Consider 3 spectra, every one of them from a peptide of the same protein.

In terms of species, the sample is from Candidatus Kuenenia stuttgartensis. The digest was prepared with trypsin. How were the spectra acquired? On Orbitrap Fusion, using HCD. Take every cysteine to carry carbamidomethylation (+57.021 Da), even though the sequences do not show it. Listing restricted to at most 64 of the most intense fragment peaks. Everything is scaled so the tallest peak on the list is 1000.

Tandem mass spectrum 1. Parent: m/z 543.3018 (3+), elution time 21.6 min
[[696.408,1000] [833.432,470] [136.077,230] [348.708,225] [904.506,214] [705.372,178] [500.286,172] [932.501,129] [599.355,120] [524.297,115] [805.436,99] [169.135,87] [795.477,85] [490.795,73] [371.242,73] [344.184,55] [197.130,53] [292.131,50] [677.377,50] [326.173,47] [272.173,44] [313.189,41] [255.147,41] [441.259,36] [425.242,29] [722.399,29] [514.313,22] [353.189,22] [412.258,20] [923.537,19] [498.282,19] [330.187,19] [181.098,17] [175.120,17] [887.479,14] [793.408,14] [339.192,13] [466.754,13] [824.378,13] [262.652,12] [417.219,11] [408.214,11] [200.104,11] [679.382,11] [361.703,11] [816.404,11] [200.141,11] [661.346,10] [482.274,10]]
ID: RVGGATYQVPVEVPR
Confidence: 0.99
Lower-ranked matches: none in contention
Marked peaks:
[[696.408,1000][y6] [833.432,470][b8] [136.077,230][imm. Y] [348.708,225][y6 2+] [904.506,214][a9] [705.372,178][b7] [500.286,172][y4] [932.501,129][b9] [599.355,120][y5] [524.297,115][b6-H2O] [805.436,99][a8] [169.135,87][int VP-CO] [795.477,85][y7] [490.795,73][unknown] [371.242,73][y3] [344.184,55][b7-H2O 2+] [197.130,53][int VP] [292.131,50][int YQ] [677.377,50][a7] [326.173,47][int PVE] [272.173,44][y2] [313.189,41][unknown] [255.147,41][y2-NH3] [441.259,36][b5] [425.242,29][int VPVE] [722.399,29][unknown] [514.313,22][unknown] [353.189,22][b7 2+] [412.258,20][unknown] [923.537,19][y8] [498.282,19][unknown] [330.187,19][unknown] [181.098,17][unknown] [175.120,17][y1] [887.479,14][unknown] [793.408,14][unknown] [339.192,13][unknown] [466.754,13][b9 2+] [824.378,13][unknown] [262.652,12][b6-H2O 2+] [417.219,11][b8 2+] [408.214,11][b8-H2O 2+] [200.104,11][unknown] [679.382,11][y6-NH3] [361.703,11][unknown] [816.404,11][b8-NH3] [200.141,11][unknown] [661.346,10][unknown] [482.274,10][y4-H2O]]

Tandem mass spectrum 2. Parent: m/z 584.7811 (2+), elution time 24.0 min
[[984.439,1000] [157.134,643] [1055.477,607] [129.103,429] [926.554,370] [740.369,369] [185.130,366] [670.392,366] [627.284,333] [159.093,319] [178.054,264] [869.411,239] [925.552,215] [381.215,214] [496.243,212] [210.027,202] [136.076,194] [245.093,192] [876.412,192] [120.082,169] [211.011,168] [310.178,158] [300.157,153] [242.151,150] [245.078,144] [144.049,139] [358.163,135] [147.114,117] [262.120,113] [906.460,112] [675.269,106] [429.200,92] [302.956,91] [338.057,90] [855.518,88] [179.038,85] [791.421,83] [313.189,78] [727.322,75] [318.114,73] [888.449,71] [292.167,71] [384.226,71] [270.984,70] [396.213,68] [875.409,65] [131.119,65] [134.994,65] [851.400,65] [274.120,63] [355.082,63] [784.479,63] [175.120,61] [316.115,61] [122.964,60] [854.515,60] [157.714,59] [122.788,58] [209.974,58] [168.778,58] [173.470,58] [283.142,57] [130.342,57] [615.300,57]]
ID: LADELMDAYK
Confidence: 0.99
Lower-ranked matches: none in contention
Marked peaks:
[[984.439,1000][y8] [157.134,643][a2] [1055.477,607][y9] [129.103,429][y1-H2O] [926.554,370][unknown] [740.369,369][y6] [185.130,366][b2] [670.392,366][unknown] [627.284,333][y5] [159.093,319][unknown] [178.054,264][unknown] [869.411,239][y7] [925.552,215][unknown] [381.215,214][y3] [496.243,212][y4] [210.027,202][unknown] [136.076,194][imm. Y] [245.093,192][unknown] [876.412,192][unknown] [120.082,169][unknown] [211.011,168][unknown] [310.178,158][y2] [300.157,153][b3] [242.151,150][unknown] [245.078,144][int DE] [144.049,139][unknown] [358.163,135][int DEL] [147.114,117][y1] [262.120,113][unknown] [906.460,112][unknown] [675.269,106][unknown] [429.200,92][b4] [302.956,91][unknown] [338.057,90][unknown] [855.518,88][unknown] [179.038,85][unknown] [791.421,83][unknown] [313.189,78][unknown] [727.322,75][unknown] [318.114,73][int MDA] [888.449,71][unknown] [292.167,71][y2-H2O] [384.226,71][unknown] [270.984,70][unknown] [396.213,68][unknown] [875.409,65][unknown] [131.119,65][unknown] [134.994,65][unknown] [851.400,65][y7-H2O] [274.120,63][unknown] [355.082,63][unknown] [784.479,63][unknown] [175.120,61][unknown] [316.115,61][int ADE] [122.964,60][unknown] [854.515,60][unknown] [157.714,59][unknown] [122.788,58][unknown] [209.974,58][unknown] [168.778,58][unknown] [173.470,58][unknown] [283.142,57][unknown] [130.342,57][unknown] [615.300,57][unknown]]
Further peaks fit a co-eluting peptide: IQAAIPIVGER, 2+, precursor 583.85. Ions: 175.120 -> y1, 242.151 -> b2, 313.189 -> b3, 384.226 -> b4, 670.392 -> y6, 854.515 -> y8, 925.552 -> y9

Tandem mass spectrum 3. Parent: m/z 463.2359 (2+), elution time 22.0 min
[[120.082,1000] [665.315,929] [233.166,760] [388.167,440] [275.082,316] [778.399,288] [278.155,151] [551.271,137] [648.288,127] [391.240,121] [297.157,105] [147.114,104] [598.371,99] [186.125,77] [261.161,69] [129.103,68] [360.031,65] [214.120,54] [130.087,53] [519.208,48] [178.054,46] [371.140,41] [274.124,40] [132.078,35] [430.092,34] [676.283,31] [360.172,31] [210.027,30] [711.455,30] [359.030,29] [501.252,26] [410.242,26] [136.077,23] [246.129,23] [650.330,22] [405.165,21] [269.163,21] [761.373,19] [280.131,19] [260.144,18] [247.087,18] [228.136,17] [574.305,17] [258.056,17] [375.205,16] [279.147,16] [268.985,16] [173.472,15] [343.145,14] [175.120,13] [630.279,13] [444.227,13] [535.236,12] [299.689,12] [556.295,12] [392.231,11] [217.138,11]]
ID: FINCLMK
Confidence: 0.99
Lower-ranked matches: none in contention
Marked peaks:
[[120.082,1000][imm. F] [665.315,929][y5] [233.166,760][a2] [388.167,440][int INC] [275.082,316][int NC] [778.399,288][y6] [278.155,151][y2] [551.271,137][y4] [648.288,127][y5-NH3] [391.240,121][y3] [297.157,105][unknown] [147.114,104][y1] [598.371,99][unknown] [186.125,77][unknown] [261.161,69][b2] [129.103,68][y1-H2O] [360.031,65][unknown] [214.120,54][unknown] [130.087,53][y1-NH3] [519.208,48][int NCLM] [178.054,46][unknown] [371.140,41][unknown] [274.124,40][int CL] [132.078,35][unknown] [430.092,34][unknown] [676.283,31][unknown] [360.172,31][unknown] [210.027,30][unknown] [711.455,30][unknown] [359.030,29][unknown] [501.252,26][int INCL] [410.242,26][unknown] [136.077,23][unknown] [246.129,23][int CL-CO] [650.330,22][unknown] [405.165,21][int CLM] [269.163,21][unknown] [761.373,19][y6-NH3] [280.131,19][unknown] [260.144,18][y2-H2O] [247.087,18][int NC-CO] [228.136,17][int IN] [574.305,17][unknown] [258.056,17][unknown] [375.205,16][b3] [279.147,16][unknown] [268.985,16][unknown] [173.472,15][unknown] [343.145,14][unknown] [175.120,13][unknown] [630.279,13][unknown] [444.227,13][unknown] [535.236,12][b4] [299.689,12][unknown] [556.295,12][unknown] [392.231,11][unknown] [217.138,11][unknown]]

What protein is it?
Small ribosomal subunit protein uS7 (rpsG, Q1Q142, Kuenenia stuttgartiensis).

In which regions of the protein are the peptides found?
FINCLMK (26-32), RVGGATYQVPVEVPR (80-94), LADELMDAYK (121-130).

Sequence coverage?
20%, that is 32 of 160 residues.